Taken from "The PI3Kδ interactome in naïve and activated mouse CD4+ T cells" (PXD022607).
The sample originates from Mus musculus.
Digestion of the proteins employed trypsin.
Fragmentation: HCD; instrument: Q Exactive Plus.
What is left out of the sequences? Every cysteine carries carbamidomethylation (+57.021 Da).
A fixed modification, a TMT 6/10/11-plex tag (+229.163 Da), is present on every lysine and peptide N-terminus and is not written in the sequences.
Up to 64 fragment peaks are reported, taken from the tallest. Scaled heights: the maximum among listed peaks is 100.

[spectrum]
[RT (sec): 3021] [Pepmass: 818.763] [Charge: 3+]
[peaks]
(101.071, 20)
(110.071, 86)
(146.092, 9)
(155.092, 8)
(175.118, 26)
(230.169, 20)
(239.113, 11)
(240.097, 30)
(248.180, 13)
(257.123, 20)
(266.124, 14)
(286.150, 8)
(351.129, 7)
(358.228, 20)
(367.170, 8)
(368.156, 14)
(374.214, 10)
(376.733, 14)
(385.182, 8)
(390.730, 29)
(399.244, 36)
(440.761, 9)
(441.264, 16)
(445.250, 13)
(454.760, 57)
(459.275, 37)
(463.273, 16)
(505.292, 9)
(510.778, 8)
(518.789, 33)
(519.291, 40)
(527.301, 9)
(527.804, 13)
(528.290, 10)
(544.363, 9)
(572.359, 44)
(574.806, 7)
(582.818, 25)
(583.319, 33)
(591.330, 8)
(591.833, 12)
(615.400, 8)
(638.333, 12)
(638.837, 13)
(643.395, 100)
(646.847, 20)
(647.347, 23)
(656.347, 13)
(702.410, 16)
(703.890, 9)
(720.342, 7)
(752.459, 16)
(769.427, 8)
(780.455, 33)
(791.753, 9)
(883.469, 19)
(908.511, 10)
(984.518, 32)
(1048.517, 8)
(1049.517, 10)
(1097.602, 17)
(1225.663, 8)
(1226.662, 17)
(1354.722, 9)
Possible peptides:
* QTIAHQQQQLTNLQM[Oxidation]AAQR picked at isotope +1, probability 85%
PTMs: oxidation on M15 | Molecular formula: C99[13C]4H174N33[15N]O33S | Calculated monoisotopic mass: 2452.2808 Da | Intensity explained: 77% | Bond coverage: 14 of 18 | From protein: Isoform 2 of Poly(U)-binding-splicing factor PUF60 (Puf60, Q3UEB3-2) | Species: Mus musculus | Observed mass: 2453.267 Da (M+1 peak)
Assigned peaks: y(1) 175.118, y(3) 374.214, y(4) 445.250, y(6) 720.342, y(9) 1048.517, b(1) 358.228, b(2) 459.275, b(3) 572.359, b(4) 643.395, b(5) 780.455, b(5) 2+ 390.730, b(6) 908.511, b(6) 2+ 454.760, b(7) 2+ 518.789, b(8) 2+ 582.818, b(9) 2+ 646.847, y(2)-NH3 286.150, y(5)-CH4SO 528.290, y(6)-CH4SO 656.347, y(7)-CH4SO 769.427, y(8)-CH4SO 883.469, y(9)-CH4SO 984.518, y(10)-CH4SO 1097.602, y(11)-CH4SO 1225.663, b(2)-H2O 441.264, b(9)-NH3 2+ 638.333, a(3) 544.363, a(4) 615.400, a(5) 752.459, int QQ 257.123, int HQ 266.124, int QQQ 385.182, imm. Q 101.071, imm. H 110.071, whole tag 230.169, b(7) 2+ M+1 519.291, b(8) 2+ M+1 583.319, b(9)-NH3 2+ M+1 638.837, b(9) 2+ M+1 647.347, y(9) M+1 1049.517, y(11)-CH4SO M+1 1226.662